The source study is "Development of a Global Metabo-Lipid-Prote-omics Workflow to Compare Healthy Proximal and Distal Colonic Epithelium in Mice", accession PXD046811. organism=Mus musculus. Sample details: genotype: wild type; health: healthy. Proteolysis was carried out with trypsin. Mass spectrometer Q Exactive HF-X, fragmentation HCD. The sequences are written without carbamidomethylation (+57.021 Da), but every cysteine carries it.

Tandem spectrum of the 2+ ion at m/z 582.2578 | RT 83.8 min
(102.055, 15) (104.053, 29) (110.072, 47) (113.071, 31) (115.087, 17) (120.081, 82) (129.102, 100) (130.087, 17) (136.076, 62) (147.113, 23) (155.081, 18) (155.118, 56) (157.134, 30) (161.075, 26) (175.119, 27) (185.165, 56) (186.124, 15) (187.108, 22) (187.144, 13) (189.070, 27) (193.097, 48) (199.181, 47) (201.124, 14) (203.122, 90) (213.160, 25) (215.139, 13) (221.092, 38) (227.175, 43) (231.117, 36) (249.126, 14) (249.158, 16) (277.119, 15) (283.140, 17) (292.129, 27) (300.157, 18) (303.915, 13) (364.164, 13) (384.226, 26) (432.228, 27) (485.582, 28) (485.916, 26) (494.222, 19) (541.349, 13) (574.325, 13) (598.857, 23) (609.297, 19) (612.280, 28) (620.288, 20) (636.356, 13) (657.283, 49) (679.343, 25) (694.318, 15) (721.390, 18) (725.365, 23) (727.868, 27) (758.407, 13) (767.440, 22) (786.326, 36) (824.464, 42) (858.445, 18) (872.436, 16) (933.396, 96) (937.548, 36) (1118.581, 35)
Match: VMFEYMMGR (high, 99%)
Chemical formula: C51H78N12O13S3; Intensity explained: 28%; Organism: Mus musculus; Observed mass: 1162.501 Da
Peak annotations:
102.06 imm. E
104.05 imm. M
120.08 imm. F
136.08 imm. Y
175.12 y1
203.12 a2
231.12 b2
494.22 y4
657.28 y5
786.33 y6
933.40 y7
Probable co-eluting peptide: ILLGPEGIPVR [z=2] - b2 227.18, y5 541.35, y7 767.44, y8 824.46, y9 937.55